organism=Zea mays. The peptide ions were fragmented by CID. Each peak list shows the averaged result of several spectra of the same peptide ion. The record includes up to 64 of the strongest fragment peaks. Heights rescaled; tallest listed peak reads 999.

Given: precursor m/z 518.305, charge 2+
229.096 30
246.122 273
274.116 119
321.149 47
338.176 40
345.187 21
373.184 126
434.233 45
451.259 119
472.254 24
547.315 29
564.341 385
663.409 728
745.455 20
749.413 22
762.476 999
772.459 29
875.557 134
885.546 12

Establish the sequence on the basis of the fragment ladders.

The 2+ precursor at m/z 518.305 corresponds to a neutral mass of 1034.595 Da.

Reading from the C-terminal end, the y series starts at water plus a proton (19.018):
y2 338.176: +319.158 = a gap consistent with R + Y
y3 451.259: +113.083 = L/I
y4 564.341: +113.082 = L/I
y5 663.409: +99.068 = V
y6 762.476: +99.067 = V
y7 875.557: +113.081 = L/I
From: last y ion; to: whole peptide (MH+); difference: 160.05 = a gap consistent with C + G

From the N-terminus, the b series, with one proton (1.007) as its origin:
b2 274.116: +273.109 = a gap consistent with S + W
b3 373.184: +99.068 = V
b4 472.254: +99.070 = V

These singly charged ions give only part of the sequence: <160.05>LVVLL<319.158>. I and L are not distinguished.

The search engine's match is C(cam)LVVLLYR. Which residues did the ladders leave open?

160.05 = C(cam) (calculated 160.031)
319.158 = YR (calculated 319.164)
Total: 1034.595 Da calculated, 1034.595 Da from the precursor.

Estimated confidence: almost certain, 99%
Fragment assignments: a2 at 246.122, b2 at 274.116, y2-NH3 at 321.149, y2 at 338.176, a3 at 345.187, b3 at 373.184, y3-NH3 at 434.233, y3 at 451.259, b4 at 472.254, y4-NH3 at 547.315, y4 at 564.341, y5 at 663.409, y6-NH3 at 745.455, y6 at 762.476, y7 at 875.557